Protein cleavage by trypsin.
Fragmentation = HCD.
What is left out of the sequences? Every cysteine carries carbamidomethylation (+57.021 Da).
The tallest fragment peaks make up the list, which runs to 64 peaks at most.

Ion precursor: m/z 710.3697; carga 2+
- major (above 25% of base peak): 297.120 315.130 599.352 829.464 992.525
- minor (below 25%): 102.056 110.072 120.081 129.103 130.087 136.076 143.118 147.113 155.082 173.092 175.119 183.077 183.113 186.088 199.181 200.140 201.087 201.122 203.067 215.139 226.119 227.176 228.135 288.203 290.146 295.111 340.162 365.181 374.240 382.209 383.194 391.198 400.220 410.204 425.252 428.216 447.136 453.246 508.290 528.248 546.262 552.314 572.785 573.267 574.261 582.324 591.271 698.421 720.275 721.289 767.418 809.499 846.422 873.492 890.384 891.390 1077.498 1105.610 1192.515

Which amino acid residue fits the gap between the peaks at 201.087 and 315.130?
Gap 114.043: asparagine (N), residue mass 114.043.

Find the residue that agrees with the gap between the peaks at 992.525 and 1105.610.
Subtraction gives 113.085, which matches the residue mass of leucine or isoleucine (L/I) (113.084).

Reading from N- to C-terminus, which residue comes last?
Lysine [K].

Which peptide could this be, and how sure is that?
EANIYMVPQNIK (confidence 0.99)

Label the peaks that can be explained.
147.113 -> y1 | 374.240 -> y3 | 599.352 -> y5 | 698.421 -> y6 | 829.464 -> y7 | 992.525 -> y8 | 1105.610 -> y9 | 201.087 -> b2 | 315.130 -> b3 | 428.216 -> b4 | 129.103 -> y1-H2O | 130.087 -> y1-NH3 | 582.324 -> y5-NH3 | 183.077 -> b2-H2O | 297.120 -> b3-H2O | 410.204 -> b4-H2O | 573.267 -> b5-H2O | 102.056 -> a1 | 173.092 -> a2 | 400.220 -> a4 | 186.088 -> internal AN | 200.140 -> internal NI-CO | 226.119 -> internal PQ | 228.135 -> internal NI | 295.111 -> internal YM | 340.162 -> internal PQN | 391.198 -> internal NIY | 453.246 -> internal PQNI | 136.076 -> immonium Y

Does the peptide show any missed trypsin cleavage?
Zero missed sites.

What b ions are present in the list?
b2, b3 and b4.